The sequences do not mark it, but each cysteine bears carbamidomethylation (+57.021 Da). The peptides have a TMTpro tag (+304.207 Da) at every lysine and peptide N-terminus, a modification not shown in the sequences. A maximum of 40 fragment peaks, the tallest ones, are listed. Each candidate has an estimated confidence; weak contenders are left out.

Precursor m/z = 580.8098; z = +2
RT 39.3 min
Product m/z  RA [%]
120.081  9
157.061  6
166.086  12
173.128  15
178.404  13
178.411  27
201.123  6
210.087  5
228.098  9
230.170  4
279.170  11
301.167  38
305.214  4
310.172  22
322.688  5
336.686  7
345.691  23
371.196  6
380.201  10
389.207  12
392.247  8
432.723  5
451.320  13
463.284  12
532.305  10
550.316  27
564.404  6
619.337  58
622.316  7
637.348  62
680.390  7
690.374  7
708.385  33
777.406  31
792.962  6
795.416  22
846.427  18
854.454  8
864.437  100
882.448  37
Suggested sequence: SASSASSLF
Reliability: 99%
Modified residues: only the fixed ones
Chemical formula: C44[13C]7H82N10[15N]2O18
Monoisotopic mass: 1159.6046 Da
Matched intensity: 67%
Source protein: Pumilio homolog 1 (PUM1, Q14671)
Location: 797-805
Taxon: Homo sapiens
Measured neutral mass: 1159.605 Da
Termini: one end was not made by the enzyme
Stretches of unproven order: none
Assignments: 120.081 F immonium, 166.086 y1, 173.128 int. SL-CO, 201.123 int. SL, 279.170 y2, 305.214 whole tag, 392.247 b1, 463.284 b2, 532.305 b3-H2O, 550.316 b3, 619.337 b4-H2O, 637.348 b4, 680.390 a5, 690.374 b5-H2O, 708.385 b5, 777.406 b6-H2O, 795.416 b6, 854.454 a7, 864.437 b7-H2O, 882.448 b7

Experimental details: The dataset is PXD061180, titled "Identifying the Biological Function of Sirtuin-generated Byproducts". The specimen is from Homo sapiens. Sample conditions: strain: HCT116; material: cell lysate; extract: soluble fraction after 48-58 °C heat gradient; multiplexed treatments: water control, O-acetyl-ADP-ribose, ADP-ribose, nicotinamide, NAD, AMP (1 mM each). Digestion: trypsin. Setup: Orbitrap Fusion Lumos, HCD.